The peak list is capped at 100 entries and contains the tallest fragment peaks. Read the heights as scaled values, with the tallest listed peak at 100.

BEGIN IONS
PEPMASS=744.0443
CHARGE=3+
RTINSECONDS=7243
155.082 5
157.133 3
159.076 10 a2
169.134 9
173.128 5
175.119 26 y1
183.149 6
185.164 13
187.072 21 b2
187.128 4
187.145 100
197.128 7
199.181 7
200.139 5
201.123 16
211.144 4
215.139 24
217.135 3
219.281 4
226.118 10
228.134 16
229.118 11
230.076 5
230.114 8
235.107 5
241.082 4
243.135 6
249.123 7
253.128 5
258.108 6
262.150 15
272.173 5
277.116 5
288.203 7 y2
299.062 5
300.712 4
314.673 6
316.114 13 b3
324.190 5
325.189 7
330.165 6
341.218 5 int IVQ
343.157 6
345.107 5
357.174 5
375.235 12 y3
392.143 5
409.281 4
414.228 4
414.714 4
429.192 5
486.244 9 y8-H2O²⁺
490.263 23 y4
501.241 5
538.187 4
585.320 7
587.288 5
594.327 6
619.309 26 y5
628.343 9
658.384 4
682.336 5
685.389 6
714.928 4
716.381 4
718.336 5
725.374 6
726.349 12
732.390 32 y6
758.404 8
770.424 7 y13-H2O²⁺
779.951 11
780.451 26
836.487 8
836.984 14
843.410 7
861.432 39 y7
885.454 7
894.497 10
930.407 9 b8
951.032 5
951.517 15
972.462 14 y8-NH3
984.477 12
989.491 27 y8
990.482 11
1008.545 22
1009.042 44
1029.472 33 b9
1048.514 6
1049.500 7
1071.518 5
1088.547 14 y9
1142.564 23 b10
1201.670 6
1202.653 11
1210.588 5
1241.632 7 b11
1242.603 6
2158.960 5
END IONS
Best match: GEEIEDKEVIVQELEDSIR
Posterior probability: 0.99
Other contenders: none
PTMs: none
Calculated mass: 2229.1012 Da
Precursor error: +4.4 ppm
Share of listed intensity explained: 33%
Cleavages seen: 13 of 18
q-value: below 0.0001
Source protein: Membrane-anchored junction protein (Majin, Q9D992)
Protein positions: 35-53
Observed mass: 2229.111 Da

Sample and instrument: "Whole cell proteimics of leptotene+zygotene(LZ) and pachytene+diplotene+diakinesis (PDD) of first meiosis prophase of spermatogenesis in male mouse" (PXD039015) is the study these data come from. The sample derives from Mus musculus. Peptides were generated by digestion with trypsin. These are HCD spectra acquired on Q Exactive Plus.